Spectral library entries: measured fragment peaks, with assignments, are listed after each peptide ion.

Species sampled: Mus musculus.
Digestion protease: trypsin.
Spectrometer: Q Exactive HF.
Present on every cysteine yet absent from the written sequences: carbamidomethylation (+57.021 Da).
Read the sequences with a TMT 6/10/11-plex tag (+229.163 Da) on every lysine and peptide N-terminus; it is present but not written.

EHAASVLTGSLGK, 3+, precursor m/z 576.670
102.06 6 imm(E)
110.07 32 imm(H)
120.08 6
136.08 9
158.09 3
159.08 4 int AS
159.11 3
159.13 3
161.09 3
173.13 5
173.15 6
175.12 13
175.16 6
176.16 8
186.15 6
188.16 9
197.13 4
212.10 3
228.10 3
229.17 3
230.17 100 cleaved tag
234.64 5
247.20 7
248.18 5
248.64 16 b2++
249.10 3
267.11 3
273.21 4
284.16 27 b3++
289.21 5
305.68 3
313.24 3
315.26 6
317.20 11
319.68 18 b4++
331.22 3 a1
343.25 8
345.20 5
349.20 4
353.69 3
354.19 56 b5-H2O++
359.21 10 b1
363.19 28 b5++
376.15 3
376.28 36 y1
389.72 3
398.73 6
402.29 3
403.72 6 b6-H2O++
430.29 10
433.30 46 y2
447.31 8
458.28 6
459.28 3
463.31 4
467.33 4
468.28 4 a2
480.27 6
486.30 4
487.31 3
489.36 3
496.27 28 b2
499.30 6
509.82 3
513.33 3
535.85 7
539.31 5
544.35 6
544.86 15
546.38 11 y3
546.78 3
549.29 4
555.79 4
560.40 3
567.30 26
574.38 3
582.84 6
587.32 7
593.39 3
618.36 3
633.42 7 y4
638.35 11 b4
643.44 3
690.44 14 y5
697.39 3 a5
707.37 16 b5-H2O
716.37 7
725.38 15 b5
787.41 5
791.48 10 y6
796.45 3 a6
806.44 5 b6-H2O
824.45 5 b6
843.55 3
870.44 3
888.45 5
931.58 3
942.44 3
995.58 4
1129.59 3
Estimated confidence: 0.90

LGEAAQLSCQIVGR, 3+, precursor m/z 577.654
100.05 2
101.07 27 imm(Q)
102.06 3 imm(E)
105.07 7
110.07 4
112.09 4 imm(R-NH3)
115.09 3 int AA-CO
116.07 3
120.08 3
133.04 9 imm(C(cam))
136.08 2
143.08 2 int AA
157.11 2 y1-H2O
158.09 8 y1-NH3
170.08 5
172.11 3 int AQ-CO
173.09 2
173.13 2 int LS-CO
175.12 20 y1
178.06 6
185.17 3 int IV-CO
196.14 4
197.13 7
198.08 6
198.09 4
200.10 5 int AQ
201.12 2 int LS
213.03 2
213.16 2 int IV
214.16 6 int QL-CO
215.10 2
215.11 9 y2-NH3
220.08 2 int SC-CO
224.14 2
225.12 2
230.17 19 cleaved tag
232.14 21 y2
242.15 4 int QL
248.07 10 int SC
265.10 2
272.07 2
285.12 2
289.10 15 int CQ
300.68 3
311.17 2
312.16 2
314.18 5 y3-NH3
315.26 5 a1
331.21 20 y3
336.20 4
343.14 2
343.25 11 b1
345.20 3
376.13 14 int SCQ
376.28 5
376.71 2
385.15 2
400.28 10 b2
402.18 6 int CQI
444.29 18 y4
461.22 2
471.20 2
473.33 2
489.21 8 int QLSC
499.27 2
501.32 13 a3
528.31 4
529.32 69 b3
554.34 4
555.32 8 y5-NH3
556.29 2
557.38 2
572.36 27 y5
582.35 3 b4-H2O
599.35 6
600.36 100 b4
643.40 12 a5
669.38 2
670.39 2
671.39 47 b5
688.42 13
713.47 3
715.36 2 y6-NH3
732.38 20 y6
736.37 2
752.42 2
771.46 11 a6
798.45 2
799.45 40 b6
801.40 2 y7-H2O
802.39 2 y7-NH3
819.42 42 y7
828.49 2
841.47 2
867.52 2
912.53 2 b7
914.49 2 y8-H2O
932.50 15 y8
1043.53 2 y9-NH3
1060.56 2 y9
Estimated confidence: 0.99